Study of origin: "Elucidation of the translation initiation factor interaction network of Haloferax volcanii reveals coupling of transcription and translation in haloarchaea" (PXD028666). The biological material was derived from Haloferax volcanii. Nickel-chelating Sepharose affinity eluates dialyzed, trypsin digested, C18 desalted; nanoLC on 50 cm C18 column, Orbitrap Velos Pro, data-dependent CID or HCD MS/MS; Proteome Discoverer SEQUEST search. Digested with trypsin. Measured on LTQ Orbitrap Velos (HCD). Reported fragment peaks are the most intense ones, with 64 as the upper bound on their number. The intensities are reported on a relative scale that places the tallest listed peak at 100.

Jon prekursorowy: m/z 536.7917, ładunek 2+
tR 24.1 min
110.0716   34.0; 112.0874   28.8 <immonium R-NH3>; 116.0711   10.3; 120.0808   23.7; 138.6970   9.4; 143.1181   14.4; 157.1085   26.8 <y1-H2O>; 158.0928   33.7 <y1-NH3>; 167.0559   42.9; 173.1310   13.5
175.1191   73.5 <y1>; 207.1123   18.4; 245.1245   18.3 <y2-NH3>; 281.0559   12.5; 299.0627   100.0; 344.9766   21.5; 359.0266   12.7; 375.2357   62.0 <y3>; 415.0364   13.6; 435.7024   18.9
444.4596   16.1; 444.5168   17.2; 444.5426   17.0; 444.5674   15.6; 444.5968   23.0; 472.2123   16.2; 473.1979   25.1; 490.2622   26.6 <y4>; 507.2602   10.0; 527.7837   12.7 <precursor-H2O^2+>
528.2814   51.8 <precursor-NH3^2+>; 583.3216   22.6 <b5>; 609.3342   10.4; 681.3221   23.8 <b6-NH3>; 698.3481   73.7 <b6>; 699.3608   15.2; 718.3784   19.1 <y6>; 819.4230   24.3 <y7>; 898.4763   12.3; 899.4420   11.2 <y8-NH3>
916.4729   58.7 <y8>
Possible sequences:
* RPTLDDISR (prob. 99%)
Formula: C44H77N15O16
Calculated monoisotopic mass: 1071.5673 Da
Error: +1.5 ppm
Share of listed intensity explained: 52%
Bonds covered: 6 of 8
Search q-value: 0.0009
Source protein: Heme-binding protein (JK351_12795, A0A8T5CGM3)
Protein's organism: Haloferax volcanii
Peptide ends: one end was not made by the enzyme
Stretches of unproven order: L4-D5, I7-S8